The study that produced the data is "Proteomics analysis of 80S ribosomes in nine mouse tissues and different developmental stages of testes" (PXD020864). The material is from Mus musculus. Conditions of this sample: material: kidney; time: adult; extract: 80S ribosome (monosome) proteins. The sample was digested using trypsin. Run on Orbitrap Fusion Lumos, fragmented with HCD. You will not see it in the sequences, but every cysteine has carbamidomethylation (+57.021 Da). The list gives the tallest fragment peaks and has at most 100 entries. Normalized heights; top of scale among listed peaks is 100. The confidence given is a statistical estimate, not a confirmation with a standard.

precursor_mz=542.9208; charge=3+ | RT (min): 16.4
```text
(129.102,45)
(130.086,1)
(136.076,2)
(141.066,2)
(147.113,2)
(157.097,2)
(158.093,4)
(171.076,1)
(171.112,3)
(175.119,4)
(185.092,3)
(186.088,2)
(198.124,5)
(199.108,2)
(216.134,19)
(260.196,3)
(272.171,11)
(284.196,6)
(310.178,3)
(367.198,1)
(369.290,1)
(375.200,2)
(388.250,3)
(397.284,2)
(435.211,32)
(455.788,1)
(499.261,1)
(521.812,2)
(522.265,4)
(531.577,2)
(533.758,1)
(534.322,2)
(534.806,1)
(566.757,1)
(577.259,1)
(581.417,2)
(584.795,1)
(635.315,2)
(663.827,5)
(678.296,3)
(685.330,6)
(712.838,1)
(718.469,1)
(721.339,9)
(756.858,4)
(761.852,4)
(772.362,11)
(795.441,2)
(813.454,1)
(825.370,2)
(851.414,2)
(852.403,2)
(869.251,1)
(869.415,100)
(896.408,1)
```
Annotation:
129.102	y1-H2O
721.339	y12^2
663.827	y11^2
756.858	y13^2
158.093	a2
310.178	y2
147.113	y1
186.088	b2
635.315	y5
136.076	imm. Y
130.086	y1-NH3
584.795	y9^2
Candidates, best first:
1. NADGTVRYDSTHYK (fairly confident, 90%)
Modifications: none
Precursor mass error: -1.7 ppm
Matched intensity: 23%
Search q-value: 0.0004
Likely also present: SKPSYFAER (2+, m/z 542.77): y1 175.119, b2 216.134, y3 375.200, y4 522.265, y5 685.330, y6 772.362, y7 869.415